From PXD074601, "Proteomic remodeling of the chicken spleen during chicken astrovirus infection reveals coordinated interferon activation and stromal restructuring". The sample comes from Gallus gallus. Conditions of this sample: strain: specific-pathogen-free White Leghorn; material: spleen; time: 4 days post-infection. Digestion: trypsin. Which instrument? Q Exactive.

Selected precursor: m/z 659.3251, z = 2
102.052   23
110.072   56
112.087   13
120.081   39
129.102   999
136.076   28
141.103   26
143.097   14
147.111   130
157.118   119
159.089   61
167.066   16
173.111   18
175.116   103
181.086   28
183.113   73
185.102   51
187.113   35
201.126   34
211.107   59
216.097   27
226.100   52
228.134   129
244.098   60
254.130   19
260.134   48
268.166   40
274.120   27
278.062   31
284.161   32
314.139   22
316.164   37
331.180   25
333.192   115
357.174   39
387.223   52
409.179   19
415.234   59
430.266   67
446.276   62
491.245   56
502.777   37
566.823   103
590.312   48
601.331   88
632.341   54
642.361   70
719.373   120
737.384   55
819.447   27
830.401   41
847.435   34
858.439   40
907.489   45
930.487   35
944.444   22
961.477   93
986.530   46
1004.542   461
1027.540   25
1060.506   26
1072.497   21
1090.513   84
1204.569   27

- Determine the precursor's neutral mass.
  1316.636 Da, from (m/z − 1.00728) × 2.

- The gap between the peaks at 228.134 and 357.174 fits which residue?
  Observed 129.040, residue mass 129.043, matched to glutamate (E).

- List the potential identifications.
  1. LNENQSGELWK: 99%

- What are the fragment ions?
  y1-H2O (129.102), y1 (147.111), imm. W (159.089), b2-NH3 (211.107), b2 (228.134), y2-NH3 (316.164), y2 (333.192), b3 (357.174), y3 (446.276), y5 (632.341), y6 (719.373), y7-NH3 (830.401), y7 (847.435), y8-NH3 (944.444), y8 (961.477), y9-H2O (1072.497), y9 (1090.513), y10 (1204.569)

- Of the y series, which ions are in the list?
  y1, y2, y3, y5, y6, y7, y8, y9 and y10.

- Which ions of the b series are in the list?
  b2 and b3.

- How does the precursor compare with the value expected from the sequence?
  m/z calculated: 659.3253. Resulting error: -0.3 ppm.